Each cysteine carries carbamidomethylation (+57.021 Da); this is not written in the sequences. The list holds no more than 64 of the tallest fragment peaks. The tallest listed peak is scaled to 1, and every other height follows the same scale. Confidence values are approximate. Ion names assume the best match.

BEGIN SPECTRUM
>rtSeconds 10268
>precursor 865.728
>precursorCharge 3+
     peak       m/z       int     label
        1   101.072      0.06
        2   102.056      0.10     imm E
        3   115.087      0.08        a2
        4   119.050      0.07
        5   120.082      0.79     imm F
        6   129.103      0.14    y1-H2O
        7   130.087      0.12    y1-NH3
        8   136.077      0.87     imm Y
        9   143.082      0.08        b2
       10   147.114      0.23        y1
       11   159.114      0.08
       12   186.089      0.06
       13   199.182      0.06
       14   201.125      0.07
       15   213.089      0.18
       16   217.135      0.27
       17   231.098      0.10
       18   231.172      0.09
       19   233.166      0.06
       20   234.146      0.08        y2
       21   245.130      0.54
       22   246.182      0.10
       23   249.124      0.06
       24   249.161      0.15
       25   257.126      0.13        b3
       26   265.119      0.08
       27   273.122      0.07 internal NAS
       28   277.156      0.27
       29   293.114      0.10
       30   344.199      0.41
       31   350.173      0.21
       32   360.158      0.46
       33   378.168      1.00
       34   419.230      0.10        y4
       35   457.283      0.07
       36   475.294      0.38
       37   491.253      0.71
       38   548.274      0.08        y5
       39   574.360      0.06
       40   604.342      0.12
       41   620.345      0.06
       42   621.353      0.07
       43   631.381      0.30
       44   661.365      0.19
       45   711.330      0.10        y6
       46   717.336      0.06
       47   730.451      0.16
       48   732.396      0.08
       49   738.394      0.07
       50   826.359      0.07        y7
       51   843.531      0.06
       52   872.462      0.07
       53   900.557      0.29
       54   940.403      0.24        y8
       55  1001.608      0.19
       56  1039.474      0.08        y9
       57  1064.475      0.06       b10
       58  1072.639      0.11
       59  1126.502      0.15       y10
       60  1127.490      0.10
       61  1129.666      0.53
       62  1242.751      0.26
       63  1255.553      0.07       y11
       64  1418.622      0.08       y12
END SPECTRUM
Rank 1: AANFTMDLAELYESVNDYENASK - confident
PTMs: none
Elemental formula: C112H167N27O42S
Calculated mass: 2594.1483 Da
Intensity explained: 31%
Backbone bonds with an ion: 14 of 22
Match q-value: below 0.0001
Protein: Uncharacterized protein (CAALFM_CR01350CA, Q5A9E7)
Measured neutral mass: 2594.162 Da
Stretches of unproven order: F4-E10, N20-A21

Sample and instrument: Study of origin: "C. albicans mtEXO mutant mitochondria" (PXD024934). Sample origin: Candida albicans. Recorded for this sample: material: isolated mitochondria; extract: FASP trypsin digest. Protease for the digest: trypsin. These are HCD spectra acquired on LTQ Orbitrap Elite.